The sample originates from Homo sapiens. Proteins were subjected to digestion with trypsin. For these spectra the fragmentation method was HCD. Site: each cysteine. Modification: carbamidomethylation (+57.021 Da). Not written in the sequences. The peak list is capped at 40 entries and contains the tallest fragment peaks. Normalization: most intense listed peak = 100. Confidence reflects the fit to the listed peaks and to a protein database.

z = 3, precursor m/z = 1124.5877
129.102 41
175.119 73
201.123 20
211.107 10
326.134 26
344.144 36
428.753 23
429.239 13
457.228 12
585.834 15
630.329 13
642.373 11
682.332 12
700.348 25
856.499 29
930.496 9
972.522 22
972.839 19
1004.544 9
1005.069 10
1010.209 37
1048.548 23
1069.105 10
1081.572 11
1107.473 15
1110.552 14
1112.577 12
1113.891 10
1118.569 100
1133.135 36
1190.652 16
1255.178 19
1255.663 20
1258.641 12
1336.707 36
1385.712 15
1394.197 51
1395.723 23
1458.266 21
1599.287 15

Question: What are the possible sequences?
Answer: EVDLKDYEDQQKQLEQVIAKDLLPSRDR
Conf.: 99%

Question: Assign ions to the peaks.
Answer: y1 175.119 | a2 201.123 | b2-H2O 211.107 | b3-H2O 326.134 | b3 344.144 | y7²⁺ 428.753 | b4 457.228 | y10²⁺ 585.834 | y5 630.329 | y11²⁺ 642.373 | b6-H2O 682.332 | b6 700.348 | y7 856.499 | y17²⁺ 1005.069 | y25³⁺ 1010.209 | y26³⁺ 1048.548 | y18²⁺ 1069.105 | y27³⁺ 1081.572 | b9 1107.473 | precursor-H2O³⁺ 1118.569 | y19²⁺ 1133.135 | y20²⁺ 1190.652 | y21²⁺ 1255.178 | b21²⁺ 1258.641 | y22²⁺ 1336.707 | y23-NH3²⁺ 1385.712 | y24²⁺ 1458.266